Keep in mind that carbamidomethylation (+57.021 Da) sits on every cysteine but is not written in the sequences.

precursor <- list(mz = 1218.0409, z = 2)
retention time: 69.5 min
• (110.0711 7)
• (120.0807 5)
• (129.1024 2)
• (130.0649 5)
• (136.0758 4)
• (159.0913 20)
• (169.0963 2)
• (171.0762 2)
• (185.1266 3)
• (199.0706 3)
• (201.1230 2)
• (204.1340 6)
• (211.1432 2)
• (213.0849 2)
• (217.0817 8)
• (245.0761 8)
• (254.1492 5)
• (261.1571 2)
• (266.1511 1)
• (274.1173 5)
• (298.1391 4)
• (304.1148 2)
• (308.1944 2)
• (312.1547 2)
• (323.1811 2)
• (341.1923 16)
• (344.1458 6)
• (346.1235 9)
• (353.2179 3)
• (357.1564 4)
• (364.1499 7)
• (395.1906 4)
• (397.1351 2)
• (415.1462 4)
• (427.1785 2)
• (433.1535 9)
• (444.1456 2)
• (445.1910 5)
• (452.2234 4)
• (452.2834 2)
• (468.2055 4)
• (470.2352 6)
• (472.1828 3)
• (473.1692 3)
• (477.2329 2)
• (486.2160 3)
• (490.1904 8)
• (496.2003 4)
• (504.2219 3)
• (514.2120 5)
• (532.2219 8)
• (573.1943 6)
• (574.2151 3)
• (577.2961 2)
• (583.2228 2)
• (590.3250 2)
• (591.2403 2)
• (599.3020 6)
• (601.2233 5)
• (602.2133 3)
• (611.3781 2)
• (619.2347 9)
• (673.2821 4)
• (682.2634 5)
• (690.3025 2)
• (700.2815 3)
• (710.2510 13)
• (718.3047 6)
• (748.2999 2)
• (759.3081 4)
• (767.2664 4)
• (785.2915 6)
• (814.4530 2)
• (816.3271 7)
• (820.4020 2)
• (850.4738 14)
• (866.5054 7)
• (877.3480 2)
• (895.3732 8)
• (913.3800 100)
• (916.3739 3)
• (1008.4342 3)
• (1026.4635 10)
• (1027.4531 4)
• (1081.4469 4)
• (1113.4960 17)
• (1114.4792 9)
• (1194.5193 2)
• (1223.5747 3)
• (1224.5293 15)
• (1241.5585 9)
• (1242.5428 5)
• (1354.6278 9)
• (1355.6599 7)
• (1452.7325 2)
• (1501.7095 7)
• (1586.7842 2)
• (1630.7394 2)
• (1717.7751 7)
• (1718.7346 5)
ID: WSTDEVSEFIQSLPGCEEHGK, almost certain, 99%
PTMs: only the fixed ones
Formula: C105H155N27O38S
Theoretical neutral mass: 2434.0747 Da
Backbone bonds with an ion: 16 of 20
From protein: Lethal(3)malignant brain tumor-like protein 3 (L3MBTL3, Q96JM7)
Taxon: Homo sapiens
Order not fixed by the main ion series: W1-S2, T3-D4, C16-E17, G20-K21
Marked peaks: y2 204.13; y3 341.19; y4 470.24; y6 759.31; y7 816.33; y8 913.38; y9 1026.46; y10 1113.50; y11 1241.56; y12 1354.63; y13 1501.71; y14 1630.74; y15 1717.78; b2 274.12; b4 490.19; b5 619.23; b6 718.30; b9 1081.45; b10 1194.52; y1-H2O 129.10; y3-H2O 323.18; y4-H2O 452.22; y8-H2O 895.37; y11-NH3 1224.53; b3-H2O 357.16; b4-H2O 472.18; b5-H2O 601.22; b8-H2O 916.37; a5 591.24; a6 690.30; TD-H2O internal 199.07; SL internal 201.12; LP internal 211.14; TD internal 217.08; DE internal 245.08; FI internal 261.16; STD internal 304.11; DEV internal 344.15; TDE internal 346.12; SEF internal 364.15; STDE internal 433.15; TDEV internal 445.19; SEFI internal 477.23; PGCEE internal 573.19; PGCEEH internal 710.25; immonium H 110.07; immonium F 120.08; immonium W 159.09

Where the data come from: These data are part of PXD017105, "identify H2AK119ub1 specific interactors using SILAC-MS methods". The sample under study is from Homo sapiens. The sample: strain: HEK293T; material: nuclear extract pull-down; extract: mononucleosome pull-down, in-gel digest; bait: H2AK119ub1 mononucleosome and unmodified H2A mononucleosome mixed. Proteins were cut into peptides with trypsin. The peptide ions were fragmented by HCD; the mass spectrometer was Q Exactive.